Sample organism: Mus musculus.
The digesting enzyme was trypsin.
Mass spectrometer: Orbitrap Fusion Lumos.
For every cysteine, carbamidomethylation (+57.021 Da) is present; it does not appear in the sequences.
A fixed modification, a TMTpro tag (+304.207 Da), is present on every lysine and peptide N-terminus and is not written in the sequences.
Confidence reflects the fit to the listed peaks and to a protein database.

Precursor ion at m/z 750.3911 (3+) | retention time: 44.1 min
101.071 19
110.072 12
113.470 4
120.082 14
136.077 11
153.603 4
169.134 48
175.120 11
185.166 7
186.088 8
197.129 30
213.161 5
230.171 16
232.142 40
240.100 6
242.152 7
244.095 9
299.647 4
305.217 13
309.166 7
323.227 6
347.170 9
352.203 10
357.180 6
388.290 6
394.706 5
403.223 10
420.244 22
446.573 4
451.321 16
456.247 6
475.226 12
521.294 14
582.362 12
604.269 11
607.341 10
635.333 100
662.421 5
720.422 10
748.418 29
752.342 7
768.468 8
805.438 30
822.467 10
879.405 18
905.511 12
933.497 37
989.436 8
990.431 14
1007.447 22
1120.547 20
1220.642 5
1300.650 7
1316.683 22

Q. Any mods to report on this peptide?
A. No, nothing to report.

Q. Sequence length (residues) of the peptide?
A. 17 amino acid residues.

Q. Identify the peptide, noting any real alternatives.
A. DTNLGQPVIQQFEQDGR (0.99)

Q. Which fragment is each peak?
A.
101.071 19 immonium Q
110.072 12 n/a
113.470 4 n/a
120.082 14 immonium F
136.077 11 n/a
153.603 4 n/a
169.134 48 PV-CO internal
175.120 11 y1
185.166 7 VI-CO internal
186.088 8 GQ internal
197.129 30 PV internal
213.161 5 VI internal
230.171 16 n/a
232.142 40 y2
240.100 6 n/a
242.152 7 IQ internal
244.095 9 QD internal
299.647 4 n/a
305.217 13 whole tag
309.166 7 n/a
323.227 6 n/a
347.170 9 y3
352.203 10 n/a
357.180 6 n/a
388.290 6 n/a
394.706 5 n/a
403.223 10 n/a
420.244 22 b1
446.573 4 n/a
451.321 16 n/a
456.247 6 n/a
475.226 12 y4
521.294 14 b2
582.362 12 n/a
604.269 11 y5
607.341 10 a3
635.333 100 b3
662.421 5 n/a
720.422 10 a4
748.418 29 b4
752.342 7 n/a
768.468 8 n/a
805.438 30 b5
822.467 10 n/a
879.405 18 y7
905.511 12 a6
933.497 37 b6
989.436 8 y8-H2O
990.431 14 y8-NH3
1007.447 22 y8
1120.547 20 y9
1220.642 5 n/a
1300.650 7 n/a
1316.683 22 y11